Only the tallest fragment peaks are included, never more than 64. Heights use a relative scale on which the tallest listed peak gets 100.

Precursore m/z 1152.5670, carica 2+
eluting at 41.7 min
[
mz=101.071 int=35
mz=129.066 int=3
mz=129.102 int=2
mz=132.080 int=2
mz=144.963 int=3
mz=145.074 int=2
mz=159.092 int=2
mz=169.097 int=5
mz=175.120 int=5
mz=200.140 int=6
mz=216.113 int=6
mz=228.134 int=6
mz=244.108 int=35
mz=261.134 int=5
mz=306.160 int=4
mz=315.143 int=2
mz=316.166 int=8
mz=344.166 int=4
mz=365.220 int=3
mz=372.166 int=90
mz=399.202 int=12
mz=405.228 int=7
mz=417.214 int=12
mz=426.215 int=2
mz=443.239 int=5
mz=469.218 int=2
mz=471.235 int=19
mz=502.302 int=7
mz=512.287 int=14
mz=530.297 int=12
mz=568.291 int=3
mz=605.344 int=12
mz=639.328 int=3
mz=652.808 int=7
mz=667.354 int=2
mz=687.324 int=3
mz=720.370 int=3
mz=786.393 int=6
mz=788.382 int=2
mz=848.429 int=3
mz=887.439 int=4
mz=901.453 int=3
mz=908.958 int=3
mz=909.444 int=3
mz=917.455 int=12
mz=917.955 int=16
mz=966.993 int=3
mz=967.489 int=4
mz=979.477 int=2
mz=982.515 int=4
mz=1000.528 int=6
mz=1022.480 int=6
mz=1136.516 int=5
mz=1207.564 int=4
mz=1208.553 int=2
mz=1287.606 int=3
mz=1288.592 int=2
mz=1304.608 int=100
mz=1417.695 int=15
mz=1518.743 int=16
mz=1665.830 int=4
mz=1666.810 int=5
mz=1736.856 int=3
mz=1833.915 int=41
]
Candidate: GWQVPAFTLPANC[Propionamide]QDTVVMR
Probability correct: 0.90
Chemical formula: C102H158N28O29S2
Share of listed intensity explained: 86%
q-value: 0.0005
From protein: Glutamate decarboxylase (Amuc_0372, B2UN99)
Position in protein: 401-420
Fragment matches:
imm(Q) 101.071
imm(W) 159.092
int PA 169.097
y1 175.120
int QV-CO 200.140
a2 216.113
int QV 228.134
b2 244.108
y2 306.160
int WQ 315.143
int PAF 316.166
b3 372.166
y3 405.228
int PAFT 417.214
a4 443.239
b4 471.235
int PAFTL 530.297
b5 568.291
y5 605.344
b6 639.328
y11²⁺ 652.808
y6 720.370
b7 786.393
y7 848.429
b8 887.439
y16²⁺ 917.455
y16²⁺ M+1 917.955
y17²⁺ 966.993
y17²⁺ M+1 967.489
b9-H2O 982.515
b9 1000.528
y8 1022.480
y9 1136.516
y10 1207.564
y11 1304.608
y12 1417.695
y13 1518.743
y14 1665.830
y15 1736.856
y16 1833.915

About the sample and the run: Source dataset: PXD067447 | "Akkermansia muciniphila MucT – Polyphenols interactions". The sample comes from Akkermansia muciniphila ATCC BAA-835. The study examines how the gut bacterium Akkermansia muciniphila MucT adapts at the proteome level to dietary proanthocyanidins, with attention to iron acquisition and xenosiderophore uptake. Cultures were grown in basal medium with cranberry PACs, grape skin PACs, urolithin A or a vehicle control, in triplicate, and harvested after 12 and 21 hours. Sample conditions: strain: MucT (ATCC BAA-835); material: cells; medium: basal medium; treatment: vehicle control; time: 12 h. The digestion used trypsin. MS instrument: Orbitrap Exploris 480 | fragmentation: HCD.